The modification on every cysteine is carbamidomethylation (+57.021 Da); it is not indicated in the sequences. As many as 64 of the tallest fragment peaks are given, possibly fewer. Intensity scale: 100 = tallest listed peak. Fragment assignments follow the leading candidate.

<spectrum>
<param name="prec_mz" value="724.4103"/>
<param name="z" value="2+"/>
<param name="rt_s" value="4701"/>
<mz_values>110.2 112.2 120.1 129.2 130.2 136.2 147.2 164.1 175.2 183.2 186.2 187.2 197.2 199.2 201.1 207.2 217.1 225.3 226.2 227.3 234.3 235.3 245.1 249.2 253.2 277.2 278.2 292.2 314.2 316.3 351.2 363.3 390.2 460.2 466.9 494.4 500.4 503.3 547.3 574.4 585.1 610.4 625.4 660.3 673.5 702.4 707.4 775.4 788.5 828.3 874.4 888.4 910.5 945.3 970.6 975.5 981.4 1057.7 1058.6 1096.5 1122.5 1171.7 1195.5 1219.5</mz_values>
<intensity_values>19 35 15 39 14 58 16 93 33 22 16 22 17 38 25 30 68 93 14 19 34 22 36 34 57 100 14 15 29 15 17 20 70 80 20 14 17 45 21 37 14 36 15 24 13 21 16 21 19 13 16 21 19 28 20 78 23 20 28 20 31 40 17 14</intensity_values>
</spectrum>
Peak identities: H immonium at 110.2 | y1-H2O at 129.2 | a1 at 136.2 | y1 at 147.2 | b1 at 164.1 | y2-NH3 at 217.1 | y2 at 234.3 | a2 at 249.2 | b2 at 277.2 | y3 at 363.3 | b3 at 390.2 | y4 at 460.2 | b4 at 503.3 | y5 at 547.3 | b5 at 574.4 | y6 at 660.3 | b6 at 673.5 | y7 at 775.4 | b7 at 788.5 | y8 at 874.4 | b9-H2O at 970.6 | a10 at 1057.7 | y10 at 1058.6 | y11 at 1171.7
Best candidate: (+26)-HILIAVDLSPESK
Reliability: 90%
Modified residues: an acetaldehyde adduct on the N-terminus | Calculated monoisotopic mass: 1446.8082 Da | Precursor mass error: -1.5 ppm | Backbone bonds with an ion: 12 of 12 | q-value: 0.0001 | Measured neutral mass: 1446.806 Da

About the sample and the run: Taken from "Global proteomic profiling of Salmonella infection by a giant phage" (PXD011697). The sample originates from Salmonella phage SPN3US. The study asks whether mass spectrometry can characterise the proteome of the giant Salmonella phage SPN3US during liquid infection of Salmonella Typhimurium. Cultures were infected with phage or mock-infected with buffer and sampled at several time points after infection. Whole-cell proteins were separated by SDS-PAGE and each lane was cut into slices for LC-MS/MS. Sample details: material: cells; medium: M9CA medium with glucose. Digestion was done with trypsin. Instrument = Orbitrap Fusion Lumos. The fragment scans are low resolution (about ±0.5 m/z).